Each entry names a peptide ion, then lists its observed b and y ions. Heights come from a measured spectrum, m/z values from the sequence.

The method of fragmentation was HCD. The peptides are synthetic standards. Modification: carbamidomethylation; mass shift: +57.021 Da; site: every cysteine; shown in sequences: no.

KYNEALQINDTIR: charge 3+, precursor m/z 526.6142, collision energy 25
175.119 50 y1
288.203 40 y2
303.648 100 b5++
309.664 60 y5++
360.190 140 b6++
366.206 100 y6++
389.251 140 y3
406.208 10 b3
424.219 120 b7++
430.235 50 y7++
480.761 20 b8++
486.777 20 y8++
504.278 290 y4
535.251 120 b4
606.288 659 b5
618.321 999 y5
702.362 40 b12++
719.372 480 b6
731.405 639 y6
847.431 470 b7
859.463 150 y7
960.515 50 b8

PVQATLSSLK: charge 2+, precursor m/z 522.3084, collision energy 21
147.113 40 y1
197.128 519 b2
325.187 260 b3
347.229 40 y3
396.224 90 b4
424.248 80 y8++
434.261 60 y4
473.782 60 y9++
497.272 30 b5
547.345 60 y5
610.356 30 b6
648.393 140 y6
697.388 20 b7
719.430 340 y7
847.488 999 y8
946.557 100 y9

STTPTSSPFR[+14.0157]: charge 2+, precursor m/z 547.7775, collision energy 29
189.087 60 b2
189.135 40 y1
354.687 10 y6++
403.214 999 y7++
433.256 120 y3
453.738 290 y8++
520.288 140 y4
607.320 310 y5
708.367 270 y6
805.420 969 y7
906.468 110 y8

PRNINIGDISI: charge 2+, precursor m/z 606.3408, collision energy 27
132.102 150 y1
219.134 609 y2
332.218 30 y3
354.711 40 b6++
440.735 629 b8++
481.288 60 b4
497.277 120 b9++
504.266 30 y5
540.793 390 b10++
595.331 130 b5
708.415 260 b6
765.437 90 b7
880.464 999 b8
993.548 619 b9
1080.580 150 b10

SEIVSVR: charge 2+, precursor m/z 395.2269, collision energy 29
175.119 100 y1
217.082 569 b2
230.648 10 y4++
274.187 30 y2
287.190 20 y5++
330.166 60 b3
361.219 410 y3
460.288 779 y4
573.372 999 y5
702.414 40 y6

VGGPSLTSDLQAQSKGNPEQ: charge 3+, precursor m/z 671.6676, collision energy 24
147.076 999 y1
157.097 20 b2
214.119 20 b3
276.119 30 y2
373.172 400 y3
380.185 30 y7++
398.203 40 b5
444.215 50 y8++
479.733 30 y9++
487.215 10 y4
511.287 200 b6
543.762 20 y10++
544.236 10 y5
600.304 20 y11++
612.335 70 b7
672.331 559 y6
699.367 20 b8
701.334 10 y13++
751.858 20 y14++
759.363 190 y7
763.894 20 b16++
814.394 250 b9
820.916 370 b17++
887.422 130 y8
900.442 20 y17++
927.478 110 b10
933.963 280 b19++
957.464 20 y19++
958.459 210 y9
1055.537 90 b11
1086.517 30 y10
1126.574 50 b12
1254.632 20 b13

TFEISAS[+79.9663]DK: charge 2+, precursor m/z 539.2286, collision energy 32
147.113 110 y1
249.123 999 b2
262.140 150 y2
378.166 420 b3
429.138 40 y3
491.250 30 b4
587.207 220 y5
700.291 240 y6
829.334 250 y7
976.402 30 y8

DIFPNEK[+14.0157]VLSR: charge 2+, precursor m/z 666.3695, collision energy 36
175.119 60 y1
229.118 260 b2
262.151 30 y2
308.711 10 y5++
373.232 20 y6++
375.235 40 y3
376.187 20 b3
430.253 70 y7++
474.303 70 y4
478.780 999 y8++
552.314 480 y9++
608.856 50 y10++
616.414 110 y5
745.457 60 y6
859.500 110 y7
956.552 719 y8
1103.621 120 y9

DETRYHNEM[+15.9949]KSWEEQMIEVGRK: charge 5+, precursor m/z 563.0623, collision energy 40
147.113 709 y1
230.156 100 y4++
245.077 370 b2
360.235 519 y3
401.678 130 b6++
458.699 130 b7++
459.304 659 y4
502.226 150 b4
523.220 210 b8++
588.346 999 y5
596.738 90 b9++
617.925 80 b14+++
665.289 80 b5
701.430 280 y6
704.302 70 b11++
802.348 230 b6
832.471 100 y7
861.862 60 b13++
916.391 60 b7
1045.433 60 b8

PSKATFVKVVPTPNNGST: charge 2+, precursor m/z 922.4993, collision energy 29
185.092 95 b2
313.187 238 b3
384.224 238 b4
485.272 119 b5
589.258 999 y6
632.340 214 b6
731.409 404 b7
787.358 738 y8
790.943 143 b15++
830.457 143 y16++
859.504 119 b8
862.970 166 b17++
886.427 285 y9
958.572 476 b9
1057.641 928 b10
1113.590 214 y11
1212.658 143 y12
1255.741 357 b12
1359.727 119 y13
1460.774 166 y14
1531.812 119 y15

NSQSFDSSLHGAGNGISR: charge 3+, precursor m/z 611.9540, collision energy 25
202.082 110 b2
330.141 70 b3
417.173 40 b4
434.723 50 y9++
491.265 10 y10++
534.781 30 y11++
578.297 180 y12++
603.321 30 y6
635.810 260 y13++
709.345 350 y14++
731.379 90 y8
752.861 999 y15++
816.890 350 y16++
860.406 40 y17++
868.438 40 y9

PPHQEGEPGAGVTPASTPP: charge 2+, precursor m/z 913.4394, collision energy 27
213.123 999 y2
314.171 50 y3
529.239 30 b11++
569.293 70 y6
578.773 40 b12++
629.297 160 b13++
677.823 20 b14++
713.341 40 b15++
775.337 70 b7
807.381 50 b17++
1000.448 40 b10
1156.538 80 b12
1257.586 190 b13
1425.676 40 b15
1613.755 230 b17

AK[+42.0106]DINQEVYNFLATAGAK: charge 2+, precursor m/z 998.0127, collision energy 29
147.113 40 y1
218.150 20 y2
242.150 569 b2
275.171 180 y3
346.208 170 y4
357.177 999 b3
447.256 300 y5
470.261 140 b4
518.293 280 y6
584.304 110 b5
631.377 170 y7
712.362 110 b6
763.386 10 y14++
778.446 140 y8
841.405 60 b7
892.489 230 y9
940.473 20 b8
1055.552 529 y10
1154.620 290 y11
1217.580 10 b10
1283.663 270 y12
1364.648 10 b11
1411.722 140 y13
1525.765 230 y14
1638.849 50 y15
1753.875 70 y16